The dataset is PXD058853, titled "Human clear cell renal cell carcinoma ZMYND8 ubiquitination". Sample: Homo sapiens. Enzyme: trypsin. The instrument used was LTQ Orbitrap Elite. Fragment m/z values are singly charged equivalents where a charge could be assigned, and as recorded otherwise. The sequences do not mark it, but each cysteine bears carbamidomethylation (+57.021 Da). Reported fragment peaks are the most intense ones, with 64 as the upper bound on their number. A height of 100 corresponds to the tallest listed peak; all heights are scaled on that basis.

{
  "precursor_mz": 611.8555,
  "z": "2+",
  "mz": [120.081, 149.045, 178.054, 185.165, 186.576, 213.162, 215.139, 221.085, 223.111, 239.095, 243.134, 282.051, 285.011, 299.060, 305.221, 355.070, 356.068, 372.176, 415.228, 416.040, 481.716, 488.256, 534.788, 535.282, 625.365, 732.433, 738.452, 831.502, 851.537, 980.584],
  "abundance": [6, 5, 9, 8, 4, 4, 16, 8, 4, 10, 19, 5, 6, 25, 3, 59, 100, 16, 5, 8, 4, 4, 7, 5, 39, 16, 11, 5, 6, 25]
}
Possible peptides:
#1 LEEILPLGPNK | confident, 99%
PTMs: none
Chemical formula: C56H95N13O17
Monoisotopic mass: 1221.6969 Da
Mass error: -0.4 ppm
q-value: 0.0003
Protein match: Constitutive coactivator of peroxisome proliferator-activated receptor gamma (FAM120B, Q96EK7)
Organism: Homo sapiens
Observed mass: 1221.696 Da
Order not shown by the fragments: L1-E2, P6-L7, G8-K11
Annotated peaks: 215.139 = a2, 243.134 = b2, 372.176 = b3, 415.228 = y4, 625.365 = y6, 738.452 = y7, 851.537 = y8, 980.584 = y9